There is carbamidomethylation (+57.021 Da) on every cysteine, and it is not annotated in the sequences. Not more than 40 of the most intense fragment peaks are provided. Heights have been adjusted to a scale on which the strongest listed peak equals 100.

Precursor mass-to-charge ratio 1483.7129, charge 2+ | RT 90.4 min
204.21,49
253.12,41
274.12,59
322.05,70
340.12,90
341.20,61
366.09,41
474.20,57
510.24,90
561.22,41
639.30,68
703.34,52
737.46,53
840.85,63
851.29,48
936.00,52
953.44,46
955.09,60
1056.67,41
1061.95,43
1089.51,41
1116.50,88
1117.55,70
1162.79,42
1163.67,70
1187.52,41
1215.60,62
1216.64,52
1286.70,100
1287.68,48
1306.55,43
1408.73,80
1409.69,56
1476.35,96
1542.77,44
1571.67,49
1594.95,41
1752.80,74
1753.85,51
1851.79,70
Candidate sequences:
  DHSVAESLNYVASWNMSMLQTQDLVK [fairly confident, 90%]
Chemical formula: C128H200N34O43S2 | Calculated monoisotopic mass: 2965.3950 Da | Mass error: +5.5 ppm | Explained intensity: 44% | Bond coverage: 11 of 25 | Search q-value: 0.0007 | Species: Homo sapiens | Order not fixed by the main ion series: D1-H2, V4-A5, S7-N9, S13-M16, S17-Q20, T21-Q22, D23-K26
Marked peaks: y4 474.20; y6 703.34; y10 1162.79; y14^2+ 840.85; b2 253.12; b3 340.12; b5 510.24; b6 639.30; b9 953.44; b10 1116.50; b11 1215.60; b12 1286.70; b3-18 322.05; b10 13C 1117.55; b11 13C 1216.64; b12 13C 1287.68

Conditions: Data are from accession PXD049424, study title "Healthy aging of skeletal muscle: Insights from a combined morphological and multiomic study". Derived from Homo sapiens. Sample details: material: skeletal muscle biopsy; clinical group: healthy (no neuromuscular disorder); extract: whole tissue protein lysate, tryptic digest. Proteins were digested with trypsin. Note that the data were acquired on Orbitrap Fusion Lumos with HCD fragmentation. The fragment scans are low resolution (about ±0.5 m/z).